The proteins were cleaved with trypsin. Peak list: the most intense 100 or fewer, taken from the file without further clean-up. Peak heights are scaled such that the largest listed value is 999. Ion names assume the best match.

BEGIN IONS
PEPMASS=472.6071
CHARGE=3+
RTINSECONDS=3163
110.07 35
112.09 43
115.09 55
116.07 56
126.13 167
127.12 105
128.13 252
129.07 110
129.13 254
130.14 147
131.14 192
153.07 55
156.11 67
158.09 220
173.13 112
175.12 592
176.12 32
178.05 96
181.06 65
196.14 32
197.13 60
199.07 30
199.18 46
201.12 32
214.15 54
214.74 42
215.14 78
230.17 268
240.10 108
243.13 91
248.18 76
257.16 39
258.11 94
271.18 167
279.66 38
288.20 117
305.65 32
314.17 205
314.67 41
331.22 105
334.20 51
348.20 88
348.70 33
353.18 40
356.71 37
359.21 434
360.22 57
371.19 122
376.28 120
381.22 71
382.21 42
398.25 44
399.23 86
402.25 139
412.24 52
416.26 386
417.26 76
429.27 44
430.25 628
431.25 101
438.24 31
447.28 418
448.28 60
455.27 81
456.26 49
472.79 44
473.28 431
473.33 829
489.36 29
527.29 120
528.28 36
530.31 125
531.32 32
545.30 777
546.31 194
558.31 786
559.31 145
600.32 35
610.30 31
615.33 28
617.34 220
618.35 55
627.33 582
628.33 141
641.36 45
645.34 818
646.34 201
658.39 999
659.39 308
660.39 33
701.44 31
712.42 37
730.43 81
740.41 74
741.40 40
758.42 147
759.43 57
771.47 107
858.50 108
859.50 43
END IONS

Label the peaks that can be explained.
m/z 112.09: immonium R-NH3
m/z 126.13: reporter
m/z 127.12: reporter
m/z 128.13: reporter
m/z 129.13: reporter
m/z 130.14: reporter
m/z 131.14: reporter
m/z 158.09: y1-NH3
m/z 173.13: internal-SL-CO
m/z 175.12: y1
m/z 176.12: y1 isotope
m/z 201.12: internal-SL
m/z 215.14: internal-LE-CO
m/z 230.17: intact tag
m/z 240.10: internal-EQ-H2O
m/z 243.13: internal-LE
m/z 258.11: internal-EQ
m/z 271.18: y2-NH3
m/z 288.20: y2
m/z 331.22: a1
m/z 353.18: internal-LEQ-H2O
m/z 359.21: b1
m/z 360.22: b1 isotope
m/z 371.19: internal-LEQ
m/z 398.25: y3-H2O
m/z 399.23: y3-NH3
m/z 402.25: a2
m/z 412.24: b2-H2O
m/z 416.26: y3
m/z 417.26: y3 isotope
m/z 430.25: b2
m/z 431.25: b2 isotope
m/z 527.29: y4-H2O
m/z 528.28: y4-NH3
m/z 530.31: a3
m/z 531.32: a3 isotope
m/z 545.30: y4
m/z 546.31: y4 isotope
m/z 558.31: b3
m/z 559.31: b3 isotope
m/z 617.34: a4
m/z 618.35: a4 isotope
m/z 627.33: b4-H2O
m/z 628.33: b4-H2O isotope
m/z 641.36: y5-NH3
m/z 645.34: b4
m/z 646.34: b4 isotope
m/z 658.39: y5
m/z 659.39: y5 isotope
m/z 660.39: y5 2nd isotope
m/z 730.43: a5
m/z 740.41: b5-H2O
m/z 741.40: b5-NH3
m/z 758.42: b5
m/z 759.43: b5 isotope
m/z 771.47: y6
m/z 858.50: y7
m/z 859.50: y7 isotope

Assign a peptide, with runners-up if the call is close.
1) [+229.1629]-EAQSLLEQIR, probability 99%

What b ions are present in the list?
b1, b2, b3, b4 and b5.

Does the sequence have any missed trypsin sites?
No, none.

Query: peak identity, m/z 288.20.
What appears at m/z 288.20 is y2, namely the last 2 residues (IR), charge 1+.

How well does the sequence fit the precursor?
Taking 472.6067 as the calculated m/z, the error equals +0.8 ppm.